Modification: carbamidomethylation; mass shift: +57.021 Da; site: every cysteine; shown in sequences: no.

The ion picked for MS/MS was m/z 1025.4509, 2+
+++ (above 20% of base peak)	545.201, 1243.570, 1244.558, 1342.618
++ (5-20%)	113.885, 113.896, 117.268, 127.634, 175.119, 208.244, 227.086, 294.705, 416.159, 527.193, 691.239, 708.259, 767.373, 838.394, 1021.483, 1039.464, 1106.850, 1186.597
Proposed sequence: [Delta:H(2)C(2)]-M[Oxidation]AGNEYVGFSNATFQSER, probability 35%
Neutral mass: 2048.887 Da
Explained peaks: 175.119 y1, 767.373 y6, 838.394 y7, 1039.464 y9, 1243.570 y11, 1342.618 y12, 416.159 b4, 545.201 b5, 708.259 b6, 1021.483 y9-H2O, 227.086 b2-H2O, 527.193 b5-H2O, 691.239 b6-NH3

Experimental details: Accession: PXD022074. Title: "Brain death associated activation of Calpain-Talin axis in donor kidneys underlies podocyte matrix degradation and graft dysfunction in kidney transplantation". Sample origin: Homo sapiens. Experimental condition: run type: fraction series; material: kidney cortex biopsy, pooled; fraction: gel slice 12. The proteins underwent trypsin digestion. Instrument used: Q Exactive HF.